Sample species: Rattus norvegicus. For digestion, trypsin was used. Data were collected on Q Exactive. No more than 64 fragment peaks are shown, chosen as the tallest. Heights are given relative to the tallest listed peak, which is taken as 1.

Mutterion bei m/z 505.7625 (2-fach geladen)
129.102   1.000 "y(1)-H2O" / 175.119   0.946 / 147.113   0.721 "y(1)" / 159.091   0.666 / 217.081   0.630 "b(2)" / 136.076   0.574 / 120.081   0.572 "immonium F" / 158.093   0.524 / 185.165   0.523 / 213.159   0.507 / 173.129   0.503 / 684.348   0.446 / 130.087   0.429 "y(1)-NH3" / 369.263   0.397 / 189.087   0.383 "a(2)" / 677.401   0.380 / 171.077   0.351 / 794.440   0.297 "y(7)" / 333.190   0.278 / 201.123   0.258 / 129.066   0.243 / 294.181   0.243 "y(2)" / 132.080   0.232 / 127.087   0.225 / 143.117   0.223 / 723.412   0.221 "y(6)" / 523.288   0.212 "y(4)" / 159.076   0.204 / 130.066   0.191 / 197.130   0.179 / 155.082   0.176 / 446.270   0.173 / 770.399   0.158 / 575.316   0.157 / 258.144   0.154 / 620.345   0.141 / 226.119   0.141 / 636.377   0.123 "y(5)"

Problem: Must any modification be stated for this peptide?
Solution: None.

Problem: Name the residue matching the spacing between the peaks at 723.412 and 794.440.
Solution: The match is alanine (A): gap 71.028, residue mass 71.037.

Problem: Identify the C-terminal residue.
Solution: The residue is lysine (K).

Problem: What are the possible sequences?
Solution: TDASLTQFK, 99%

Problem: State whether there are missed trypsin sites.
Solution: It has none.

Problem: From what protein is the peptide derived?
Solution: tRNA (guanine(27)-N(2))-dimethyltransferase (Trmt1l, Q496Z9), residues 668 to 676.